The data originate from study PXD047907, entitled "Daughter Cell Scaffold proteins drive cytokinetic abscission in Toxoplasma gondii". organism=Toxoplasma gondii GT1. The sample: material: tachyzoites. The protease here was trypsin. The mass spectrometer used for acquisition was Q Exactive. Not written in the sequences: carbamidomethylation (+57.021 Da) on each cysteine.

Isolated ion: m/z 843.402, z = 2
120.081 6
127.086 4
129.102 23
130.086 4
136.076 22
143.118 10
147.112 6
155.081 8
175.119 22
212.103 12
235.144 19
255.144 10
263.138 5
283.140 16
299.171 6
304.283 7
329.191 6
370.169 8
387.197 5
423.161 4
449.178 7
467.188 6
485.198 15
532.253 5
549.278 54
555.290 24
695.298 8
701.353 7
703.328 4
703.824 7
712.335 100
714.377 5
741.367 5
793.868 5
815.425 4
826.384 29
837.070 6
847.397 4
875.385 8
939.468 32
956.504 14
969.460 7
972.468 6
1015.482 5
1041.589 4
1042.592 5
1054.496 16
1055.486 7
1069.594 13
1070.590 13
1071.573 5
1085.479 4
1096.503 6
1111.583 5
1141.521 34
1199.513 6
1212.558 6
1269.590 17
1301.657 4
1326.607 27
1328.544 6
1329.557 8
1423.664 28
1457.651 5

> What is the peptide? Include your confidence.
VYPGGASDLNYPYNR
Chance of being right: 99%

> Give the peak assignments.
175.119 y1 +R, 549.278 y4 +PYN, 712.335 y5 +Y, 826.384 y6 +N, 939.468 y7 +L, 1054.496 y8 +D, 1141.521 y9 +S, 1212.558 y10 +A, 1269.590 y11 +G, 1326.607 y12 +G, 1423.664 y13 +P, 793.868 y14(2+) +Y, 263.138 b2 +VY, 532.253 y4-NH3, 703.328 y13-H2O(2+), 703.824 y13-NH3(2+), 235.144 a2, 127.086 int(PG-CO), 155.081 int(PG), 212.103 int(PGG), 283.140 int(PGGA), 370.169 int(PGGAS), 485.198 int(PGGASD), 136.076 Y immonium